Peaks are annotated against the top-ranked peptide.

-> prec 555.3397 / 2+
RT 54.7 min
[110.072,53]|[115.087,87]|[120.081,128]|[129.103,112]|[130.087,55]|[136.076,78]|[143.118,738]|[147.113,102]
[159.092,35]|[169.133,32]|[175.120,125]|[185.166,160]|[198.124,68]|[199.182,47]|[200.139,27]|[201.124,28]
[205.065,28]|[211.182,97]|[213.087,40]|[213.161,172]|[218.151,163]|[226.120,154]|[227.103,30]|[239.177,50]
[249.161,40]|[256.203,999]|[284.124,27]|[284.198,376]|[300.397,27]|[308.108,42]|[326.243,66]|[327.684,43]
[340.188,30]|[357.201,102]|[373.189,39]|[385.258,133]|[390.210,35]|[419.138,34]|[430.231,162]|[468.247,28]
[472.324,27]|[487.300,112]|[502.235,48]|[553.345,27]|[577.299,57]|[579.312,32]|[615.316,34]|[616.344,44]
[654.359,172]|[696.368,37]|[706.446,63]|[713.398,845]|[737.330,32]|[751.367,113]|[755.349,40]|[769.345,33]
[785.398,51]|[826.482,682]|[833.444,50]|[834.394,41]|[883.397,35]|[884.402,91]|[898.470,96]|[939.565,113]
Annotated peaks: 175.120 [y1], 487.300 [y4], 616.344 [y5], 713.398 [y6], 357.201 [y6++], 826.482 [y7], 939.565 [y8], 284.198 [b2], 696.368 [y6-NH3], 143.118 [a1], 256.203 [a2], 227.103 [PE internal], 340.188 [LPE internal], 468.247 [PELQ internal]
Best match: [Carbamidomethyl]-LILPELQAR
Assignment confidence: favoured, 80%
Precursor neutral mass: 1108.665 Da

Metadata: Source species: Homo sapiens. Protease: trypsin. The instrument was Q Exactive, and the fragmentation method was HCD.